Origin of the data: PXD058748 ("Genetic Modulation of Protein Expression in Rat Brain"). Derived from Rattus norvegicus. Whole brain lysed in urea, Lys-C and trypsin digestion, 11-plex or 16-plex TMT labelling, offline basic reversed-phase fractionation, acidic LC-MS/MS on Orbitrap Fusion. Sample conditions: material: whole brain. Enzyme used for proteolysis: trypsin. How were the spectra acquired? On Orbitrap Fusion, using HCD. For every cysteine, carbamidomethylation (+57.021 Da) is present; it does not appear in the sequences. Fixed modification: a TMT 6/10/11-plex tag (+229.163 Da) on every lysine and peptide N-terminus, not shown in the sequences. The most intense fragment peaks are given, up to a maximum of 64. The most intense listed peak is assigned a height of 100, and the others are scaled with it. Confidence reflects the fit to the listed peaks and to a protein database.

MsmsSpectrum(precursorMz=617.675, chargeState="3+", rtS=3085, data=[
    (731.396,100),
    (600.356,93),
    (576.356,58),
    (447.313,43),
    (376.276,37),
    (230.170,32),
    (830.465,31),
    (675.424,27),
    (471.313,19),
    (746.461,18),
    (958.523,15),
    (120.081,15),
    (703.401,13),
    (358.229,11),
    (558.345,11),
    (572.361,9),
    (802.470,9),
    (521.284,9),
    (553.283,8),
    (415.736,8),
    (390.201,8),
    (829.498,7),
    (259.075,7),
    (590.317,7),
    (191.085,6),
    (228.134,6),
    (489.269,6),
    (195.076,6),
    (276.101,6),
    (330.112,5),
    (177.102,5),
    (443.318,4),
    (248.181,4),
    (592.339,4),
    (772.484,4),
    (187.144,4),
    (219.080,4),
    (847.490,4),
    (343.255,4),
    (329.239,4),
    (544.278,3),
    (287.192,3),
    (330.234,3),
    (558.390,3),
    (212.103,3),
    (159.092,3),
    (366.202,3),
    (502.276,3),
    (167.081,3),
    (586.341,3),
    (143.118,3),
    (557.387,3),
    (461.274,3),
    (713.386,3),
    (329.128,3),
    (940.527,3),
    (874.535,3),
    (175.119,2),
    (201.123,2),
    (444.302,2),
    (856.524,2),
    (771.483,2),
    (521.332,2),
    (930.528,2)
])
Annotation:
b5: 731.396
b4: 600.356
y3: 576.356
y2: 447.313
y1: 376.276
tag ion: 230.170
b6: 830.465
y4: 675.424
b3: 471.313
y5: 746.461
b7: 958.523
a5: 703.401
b2: 358.229
y3-H2O: 558.345
a4: 572.361
a6: 802.470
y6-CH4SO: 829.498
internal M[Oxidation]A-CO: 191.085
internal VQ: 228.134
internal QM[Oxidation]: 276.101
a3: 443.318
internal M[Oxidation]A: 219.080
b1: 287.192
a2: 330.234
y7-H2O(2+): 502.276
b5-H2O: 713.386
a7: 930.528
Plausible peptides: {"GALEMVQM[Oxidation]AVEAK": "near certain, 99%"}
Formula: C74[13C]8H141N17[15N]2O24S2
Matched intensity: 78%
Source protein: Trafficking protein particle complex subunit 3 (Trappc3, Q5U1Z2)
Precursor neutral mass: 1850.003 Da
Residues the ladder does not order: none